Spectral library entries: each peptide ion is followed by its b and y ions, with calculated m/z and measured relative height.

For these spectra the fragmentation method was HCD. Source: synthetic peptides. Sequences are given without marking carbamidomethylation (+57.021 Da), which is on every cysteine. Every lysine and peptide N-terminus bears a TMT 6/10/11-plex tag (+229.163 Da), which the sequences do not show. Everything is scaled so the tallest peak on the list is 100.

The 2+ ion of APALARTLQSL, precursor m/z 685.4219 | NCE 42
132.102 8 y1
219.134 8 y2
301.207 100 b1
347.193 3 y3
398.260 5 b2
405.263 12 b6^2
455.787 3 b7^2
469.297 25 b3
512.329 3 b8^2
576.359 7 b9^2
582.381 39 b4
619.875 5 b10^2
653.418 18 b5
717.425 4 y6
788.462 7 y7
901.547 5 y8
972.584 6 y9
1023.651 1 b8
1069.636 62 y10

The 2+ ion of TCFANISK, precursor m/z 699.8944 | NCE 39
331.218 63 b1
376.276 57 y1
463.308 92 y2
491.249 57 b2
576.392 35 y3
638.317 48 b3
690.435 39 y4
709.354 53 b4
761.472 39 y5
823.397 100 b5
936.481 32 b6
1023.513 12 b7
1068.571 16 y7

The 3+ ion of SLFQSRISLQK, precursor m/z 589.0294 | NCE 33
317.202 24 b1
376.276 100 y1
430.286 34 b2
474.777 93 b6^2
487.321 14 y6^2
504.334 85 y2
531.319 11 b7^2
574.835 18 b8^2
577.355 58 b3
617.418 41 y3
631.377 10 b9^2
668.401 33 y9^2
695.406 33 b10^2
705.413 62 b4
724.943 45 y10^2
792.445 15 b5
817.534 39 y5